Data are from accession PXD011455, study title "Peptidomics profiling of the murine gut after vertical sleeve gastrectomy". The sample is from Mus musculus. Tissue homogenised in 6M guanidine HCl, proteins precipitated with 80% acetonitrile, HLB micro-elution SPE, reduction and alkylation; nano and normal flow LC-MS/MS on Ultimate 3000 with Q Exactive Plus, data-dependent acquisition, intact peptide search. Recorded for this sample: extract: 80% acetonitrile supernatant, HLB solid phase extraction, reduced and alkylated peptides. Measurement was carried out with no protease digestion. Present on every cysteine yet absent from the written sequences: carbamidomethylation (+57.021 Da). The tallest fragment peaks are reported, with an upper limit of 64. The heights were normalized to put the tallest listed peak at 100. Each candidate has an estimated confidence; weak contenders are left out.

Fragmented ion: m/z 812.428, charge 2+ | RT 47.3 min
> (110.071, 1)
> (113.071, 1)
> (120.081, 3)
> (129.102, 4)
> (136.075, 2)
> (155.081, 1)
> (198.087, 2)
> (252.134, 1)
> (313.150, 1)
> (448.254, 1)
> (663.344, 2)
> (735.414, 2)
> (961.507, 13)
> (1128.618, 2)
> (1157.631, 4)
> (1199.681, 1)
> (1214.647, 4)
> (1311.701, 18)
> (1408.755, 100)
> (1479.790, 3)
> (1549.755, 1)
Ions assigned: 735.414 = y6+; 961.507 = y8+ +PE; 1157.631 = y10+ +PV; 1214.647 = y11+ +G; 1311.701 = y12+ +P; 1408.755 = y13+ +P; 1479.790 = y14+ +A; 313.150 = b4+; 663.344 = b8+; 198.087 = b3-H2O+; 155.081 = int. PG; 252.134 = int. PPG; 448.254 = int. PPGPV; 136.075 = Y immonium
Possible peptides:
#1 GSAPPGPVPEGQIRVY (prob. 0.90)
Modified residues: none; Elemental formula: C73H114N20O22; Monoisotopic mass: 1622.8417 Da; Explained intensity: 91%; Bond coverage: 7 of 15; From protein: Glutathione S-transferase omega-1 (Gsto1, O09131); Taxon: Mus musculus; Neutral mass: 1622.841 Da